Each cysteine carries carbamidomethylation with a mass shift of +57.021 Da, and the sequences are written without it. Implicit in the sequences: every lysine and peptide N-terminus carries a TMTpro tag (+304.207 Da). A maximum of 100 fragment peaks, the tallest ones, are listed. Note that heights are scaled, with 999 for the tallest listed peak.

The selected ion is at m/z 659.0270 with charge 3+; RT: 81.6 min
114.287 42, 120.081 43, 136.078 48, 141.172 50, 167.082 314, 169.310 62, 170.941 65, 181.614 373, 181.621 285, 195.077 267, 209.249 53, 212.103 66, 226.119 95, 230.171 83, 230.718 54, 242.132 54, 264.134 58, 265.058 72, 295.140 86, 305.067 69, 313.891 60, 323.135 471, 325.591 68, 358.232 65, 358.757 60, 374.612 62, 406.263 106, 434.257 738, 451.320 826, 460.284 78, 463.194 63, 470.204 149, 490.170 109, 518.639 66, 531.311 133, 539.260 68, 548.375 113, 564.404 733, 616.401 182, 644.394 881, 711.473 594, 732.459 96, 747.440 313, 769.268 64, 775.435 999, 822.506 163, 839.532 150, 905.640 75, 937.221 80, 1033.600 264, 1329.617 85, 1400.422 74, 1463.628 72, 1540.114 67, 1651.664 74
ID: EPLMPS(+79.97)PQFIK (99%)
Modifications: phosphorylation on S6
Elemental formula: C76[13C]14H146N15[15N]4O25PS
Calculated mass: 1974.0547 Da
Precursor mass error: +2.3 ppm
Share of listed intensity explained: 60%
Cleavages seen: 8 of 10
Order not fixed by the main ion series: P5-P7
Ion assignments: {"120.081": "imm. F", "226.119": "int. PQ", "265.058": "int. PS(+79.97)", "406.263": "a1", "434.257": "b1", "451.320": "y1", "460.284": "y5-NH3^2+", "490.170": "int. PS(+79.97)PQ", "531.311": "b2", "564.404": "y2", "616.401": "a3", "644.394": "b3", "711.473": "y3", "747.440": "a4", "775.435": "b4", "822.506": "y4-NH3", "839.532": "y4"}

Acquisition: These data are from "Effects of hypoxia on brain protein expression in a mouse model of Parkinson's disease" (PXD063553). Species of origin: Mus musculus. Recorded for this sample: strain: C57BL/6J; material: substantia nigra; extract: phosphopeptide enrichment (Fe-NTA); method: TMTpro multiplex, Orbitrap LC-MS/MS; mixed conditions: alpha-synuclein monomer or preformed fibril injection, normoxia (21% oxygen) or hypoxia (11% oxygen). The protease here was trypsin. Fragmentation mode: HCD.